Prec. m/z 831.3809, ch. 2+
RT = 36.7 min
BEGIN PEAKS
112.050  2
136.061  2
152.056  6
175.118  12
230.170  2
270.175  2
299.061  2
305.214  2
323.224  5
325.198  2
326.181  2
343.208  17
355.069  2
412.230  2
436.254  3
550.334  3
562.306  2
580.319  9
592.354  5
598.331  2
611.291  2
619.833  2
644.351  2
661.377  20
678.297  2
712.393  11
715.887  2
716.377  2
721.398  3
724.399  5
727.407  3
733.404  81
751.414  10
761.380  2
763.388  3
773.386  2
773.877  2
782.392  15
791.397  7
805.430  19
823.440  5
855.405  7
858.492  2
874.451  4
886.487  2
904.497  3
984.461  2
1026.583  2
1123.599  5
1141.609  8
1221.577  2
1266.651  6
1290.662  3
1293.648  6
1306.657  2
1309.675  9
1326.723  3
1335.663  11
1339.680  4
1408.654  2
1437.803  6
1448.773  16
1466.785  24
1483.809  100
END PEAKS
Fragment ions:
175.118 y1+
343.208 y3+
678.297 y6+
436.254 b1+
592.354 b2+
984.461 b5+
325.198 y3-H2O+
326.181 y3-NH3+
412.230 y4-H3PO4+
580.319 y6-H3PO4+
805.430 y8-H3PO4+
661.377 b3-H3PO4+
886.487 b5-H3PO4+
1221.577 b8-H3PO4+
611.291 b8-H3PO4++
782.392 precursor-H3PO4++
305.214 cleaved tag
Candidates: {"(+304.21)-MRS(+79.97)PQPAS(+79.97)PAR": "99%"}
Chemical formula: C57[13C]7H111N19[15N]2O24P2S
Monoisotopic mass: 1660.7482 Da
Error: -0.6 ppm
Bond coverage: 5 of 10
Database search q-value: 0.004

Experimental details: The sample material stems from Mus musculus. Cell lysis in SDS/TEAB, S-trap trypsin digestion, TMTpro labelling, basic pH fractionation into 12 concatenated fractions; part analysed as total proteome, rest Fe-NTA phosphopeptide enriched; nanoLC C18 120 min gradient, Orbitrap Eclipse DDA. The protein sample was treated with trypsin for digestion.